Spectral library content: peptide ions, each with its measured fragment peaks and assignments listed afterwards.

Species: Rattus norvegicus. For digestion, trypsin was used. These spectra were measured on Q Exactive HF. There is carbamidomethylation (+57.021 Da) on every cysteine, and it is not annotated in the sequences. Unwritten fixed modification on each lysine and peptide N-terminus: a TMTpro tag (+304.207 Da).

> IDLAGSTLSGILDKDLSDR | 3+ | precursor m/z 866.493
1) 2596.460   100%
2) 2578.455   5%
3) 2466.332   5%
4) 2437.331   79%
5) 2422.333   11%
6) 2418.310   5%
7) 2179.171   7%
8) 2107.209   6%
9) 2065.148   8% y17
10) 1952.063   3% y16
11) 1881.026   5% y15
12) 1736.972   2% y13
13) 1635.926   3% y12
14) 1560.882   2% b13
15) 1522.839   7% y11
16) 1435.810   5% y10
17) 1265.703   5% y8
18) 1183.651   3%
19) 1152.619   4% y7
20) 1037.591   11% y6
21) 962.543   4% b7
22) 944.537   4% b7-18
23) 879.462   3%
24) 861.501   3% b6
25) 849.445   3%
26) 837.445   6%
27) 774.469   3% b5
28) 717.447   6% b4
29) 716.463   5%
30) 646.410   5% b3
31) 533.326   9% b2
32) 490.262   11% y4
33) 451.320   3%
34) 418.298   6% b1
35) 323.225   3%
36) 305.214   3% cleaved tag
37) 230.170   4%
38) 175.119   10% y1
39) 120.081   3%
40) 110.071   3%
Match confidence: 0.99

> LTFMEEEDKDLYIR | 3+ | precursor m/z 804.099
1) 2410.280   100% precursor
2) 2279.145   10%
3) 2253.157   100%
4) 2249.144   71%
5) 2236.142   13%
6) 2232.129   15%
7) 2180.120   7%
8) 2119.006   5%
9) 2106.073   7% b12-17
10) 2096.030   23%
11) 2089.009   23%
12) 1992.992   18% y13
13) 1960.024   6% b11
14) 1891.944   9% y12
15) 1846.938   20% b10
16) 1832.855   7%
17) 1744.873   8% y11
18) 1689.813   6%
19) 1613.838   7% y10
20) 1606.964   38%
21) 1484.794   8% y9
22) 1449.847   11%
23) 1445.829   7%
24) 1355.752   7% y8
25) 1324.658   5%
26) 1299.612   8% b8
27) 1226.707   6% y7
28) 1111.679   18% y6
29) 955.557   6%
30) 951.543   8%
31) 926.498   7% b5
32) 797.455   7% b4
33) 666.415   10% b3
34) 564.350   39% y4
35) 519.346   7% b2
36) 418.299   13% b1
37) 390.304   5% a1
38) 305.214   6% cleaved tag
39) 230.171   7%
40) 175.119   16% y1
Match confidence: 0.99

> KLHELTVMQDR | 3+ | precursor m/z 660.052
1) 1979.139   76%
2) 1848.000   10%
3) 1822.013   100%
4) 1818.000   78%
5) 1804.008   10%
6) 1800.975   9%
7) 1748.972   6%
8) 1692.885   7%
9) 1686.863   5%
10) 1665.891   25%
11) 1664.890   7%
12) 1662.891   9%
13) 1658.869   37%
14) 1645.880   9%
15) 1640.851   7%
16) 1585.833   4%
17) 1562.952   6%
18) 1429.905   4% b7
19) 1330.833   7% b6
20) 1312.824   11% b6-18
21) 1242.634   15%
22) 1229.787   6% b5
23) 1129.549   17%
24) 1116.703   12% b4
25) 992.490   10%
26) 991.488   6% y8
27) 988.662   4%
28) 863.446   11%
29) 862.445   6% y7
30) 850.600   5% b2
31) 749.361   9% y6
32) 737.517   7% b1
33) 648.311   5% y5
34) 451.320   4%
35) 323.225   7%
36) 305.214   6% cleaved tag
37) 233.180   5%
38) 230.170   7%
39) 175.119   24% y1
40) 110.071   7% Imm-H
Match confidence: 0.99